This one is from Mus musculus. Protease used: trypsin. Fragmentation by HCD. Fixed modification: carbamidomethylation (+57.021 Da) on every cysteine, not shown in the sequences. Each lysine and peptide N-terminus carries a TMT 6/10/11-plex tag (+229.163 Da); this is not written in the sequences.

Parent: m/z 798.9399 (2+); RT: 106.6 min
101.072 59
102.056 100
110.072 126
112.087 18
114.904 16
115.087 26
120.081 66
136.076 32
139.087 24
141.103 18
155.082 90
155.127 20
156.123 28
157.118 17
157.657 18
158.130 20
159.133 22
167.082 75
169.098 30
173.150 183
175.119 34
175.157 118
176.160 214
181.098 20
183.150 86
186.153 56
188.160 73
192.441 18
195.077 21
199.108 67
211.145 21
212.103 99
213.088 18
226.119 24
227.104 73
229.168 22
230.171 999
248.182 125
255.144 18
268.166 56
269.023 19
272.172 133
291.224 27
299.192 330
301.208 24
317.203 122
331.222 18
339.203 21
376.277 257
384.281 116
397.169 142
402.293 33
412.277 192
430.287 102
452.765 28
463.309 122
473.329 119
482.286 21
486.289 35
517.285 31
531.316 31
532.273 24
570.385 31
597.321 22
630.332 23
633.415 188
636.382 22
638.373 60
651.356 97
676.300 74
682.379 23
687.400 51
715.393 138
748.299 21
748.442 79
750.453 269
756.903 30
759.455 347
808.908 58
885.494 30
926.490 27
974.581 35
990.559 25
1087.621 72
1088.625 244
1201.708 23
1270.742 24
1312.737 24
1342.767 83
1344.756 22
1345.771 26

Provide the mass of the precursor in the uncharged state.
1595.865 Da, where the mass equals 2 times (m/z − 1.00728).

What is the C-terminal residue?
Lysine [K].

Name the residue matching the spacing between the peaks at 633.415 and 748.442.
Peak-to-peak difference 115.027; matches aspartate (D), residue mass 115.027.

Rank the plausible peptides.
* S(ph)LPEIDGLSK - near certain, 99%

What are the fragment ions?
immonium E	102.06
whole tag	230.17
y1	376.28
b1	397.17
b2-H3PO4	412.28
y2	463.31
y4	633.42
b4-H3PO4	638.37
y5	748.44
y8	1087.62

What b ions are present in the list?
b1.